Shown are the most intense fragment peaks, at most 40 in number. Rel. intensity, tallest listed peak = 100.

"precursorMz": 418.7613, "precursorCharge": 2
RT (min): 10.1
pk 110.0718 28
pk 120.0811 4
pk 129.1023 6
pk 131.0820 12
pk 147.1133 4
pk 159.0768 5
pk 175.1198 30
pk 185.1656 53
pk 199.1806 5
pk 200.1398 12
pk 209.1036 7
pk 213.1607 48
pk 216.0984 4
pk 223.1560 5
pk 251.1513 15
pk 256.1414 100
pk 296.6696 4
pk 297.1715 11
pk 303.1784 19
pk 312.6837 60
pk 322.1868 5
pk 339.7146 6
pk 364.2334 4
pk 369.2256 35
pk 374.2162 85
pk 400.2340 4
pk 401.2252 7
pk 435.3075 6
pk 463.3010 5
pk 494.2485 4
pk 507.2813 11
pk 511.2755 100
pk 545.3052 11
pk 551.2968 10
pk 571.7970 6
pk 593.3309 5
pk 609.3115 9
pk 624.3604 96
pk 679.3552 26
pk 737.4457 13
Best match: VLLHAAGR
Chance of being right: 0.99
PTMs: none; Mass error: +6.2 ppm; Measured neutral mass: 835.508 Da
Ions assigned: 175.1198 y1 +R, 303.1784 y3 +AG, 374.2162 y4 +A, 511.2755 y5 +H, 256.1414 y5++, 624.3604 y6 +L, 312.6837 y6++, 737.4457 y7 +L, 369.2256 y7++, 213.1607 b2 +VL, 463.3010 b4 +LH, 494.2485 y5-NH3, 185.1656 a2, 435.3075 a4, 209.1036 internal-HA, 223.1560 internal-LH-CO, 251.1513 internal-LH, 322.1868 internal-LHA, 364.2334 internal-LLH, 110.0718 H immonium

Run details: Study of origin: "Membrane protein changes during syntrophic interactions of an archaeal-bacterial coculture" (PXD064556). Species in the dataset: Nitratidesulfovibrio vulgaris str. Hildenborough and Methanococcus maripaludis S2. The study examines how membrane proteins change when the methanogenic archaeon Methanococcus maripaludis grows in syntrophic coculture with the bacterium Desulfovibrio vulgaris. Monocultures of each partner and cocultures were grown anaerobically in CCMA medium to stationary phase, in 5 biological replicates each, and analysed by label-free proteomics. Proteins were cut into peptides with trypsin. These are HCD spectra acquired on Orbitrap Exploris 480.